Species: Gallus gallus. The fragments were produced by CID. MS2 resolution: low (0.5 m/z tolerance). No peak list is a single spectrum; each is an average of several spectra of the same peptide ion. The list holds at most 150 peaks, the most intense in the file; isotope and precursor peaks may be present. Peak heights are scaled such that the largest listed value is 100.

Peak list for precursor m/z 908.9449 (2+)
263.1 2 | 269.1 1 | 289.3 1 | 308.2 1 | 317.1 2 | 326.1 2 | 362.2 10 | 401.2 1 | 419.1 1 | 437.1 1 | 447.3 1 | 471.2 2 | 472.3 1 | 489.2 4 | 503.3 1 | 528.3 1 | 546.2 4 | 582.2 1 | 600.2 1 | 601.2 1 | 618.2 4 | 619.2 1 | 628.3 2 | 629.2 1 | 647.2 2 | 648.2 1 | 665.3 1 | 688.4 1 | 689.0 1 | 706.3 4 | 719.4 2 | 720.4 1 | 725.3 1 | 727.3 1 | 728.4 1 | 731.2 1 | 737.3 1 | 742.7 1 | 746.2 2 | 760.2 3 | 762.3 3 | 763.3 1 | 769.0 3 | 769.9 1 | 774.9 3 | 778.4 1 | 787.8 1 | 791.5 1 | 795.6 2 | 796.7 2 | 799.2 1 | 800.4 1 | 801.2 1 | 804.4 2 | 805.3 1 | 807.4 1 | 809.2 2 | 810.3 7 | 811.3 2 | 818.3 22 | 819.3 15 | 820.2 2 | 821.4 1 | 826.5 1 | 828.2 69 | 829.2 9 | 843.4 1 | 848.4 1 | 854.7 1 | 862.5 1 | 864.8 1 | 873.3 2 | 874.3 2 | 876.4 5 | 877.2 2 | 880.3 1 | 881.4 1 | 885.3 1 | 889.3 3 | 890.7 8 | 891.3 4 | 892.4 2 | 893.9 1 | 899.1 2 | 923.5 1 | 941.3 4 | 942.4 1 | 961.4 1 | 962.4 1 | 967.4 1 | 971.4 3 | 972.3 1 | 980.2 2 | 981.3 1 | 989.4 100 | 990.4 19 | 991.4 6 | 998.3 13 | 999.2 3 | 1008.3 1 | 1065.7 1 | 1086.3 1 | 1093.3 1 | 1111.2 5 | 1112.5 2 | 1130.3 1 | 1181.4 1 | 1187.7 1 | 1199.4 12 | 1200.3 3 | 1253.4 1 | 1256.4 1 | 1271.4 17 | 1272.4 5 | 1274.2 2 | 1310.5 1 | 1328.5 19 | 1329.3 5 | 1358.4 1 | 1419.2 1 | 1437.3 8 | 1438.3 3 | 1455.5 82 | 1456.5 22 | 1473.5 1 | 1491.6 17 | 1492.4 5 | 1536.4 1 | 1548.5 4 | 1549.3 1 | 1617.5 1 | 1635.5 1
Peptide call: YVVPSC[Carbamidomethyl]LGLPLEYGSY
P(correct): 99%
Modified residues: carbamidomethylation on C6 | Formula: C85H125N17O25S | Calculated monoisotopic mass: 1815.8753 Da | Intensity explained: 76% | Bond coverage: 11 of 15 | Protein: Vitellogenin-2 (VTG2, P02845) | Residues: 791-806
Assignments: 263.1 b2, 362.2 b3, 489.2 y4, 546.2 b5, 618.2 y5, 619.2 y5 iso1, 706.3 b6, 810.3 y7-H2O, 811.3 y7-H2O iso1, 819.3 b7, 820.2 b7 iso1, 828.2 y7, 829.2 y7 iso1, 876.4 b8, 941.3 y8, 942.4 y8 iso1, 971.4 b9-H2O, 972.3 b9-H2O iso1, 989.4 b9, 990.4 b9 iso1, 998.3 y9, 999.2 y9 iso1, 1199.4 b11, 1200.3 b11 iso1, 1271.4 y11, 1272.4 y11 iso1, 1328.5 b12, 1329.3 b12 iso1, 1455.5 y13, 1456.5 y13 iso1, 1491.6 b13, 1492.4 b13 iso1, 1548.5 b14, 1549.3 b14 iso1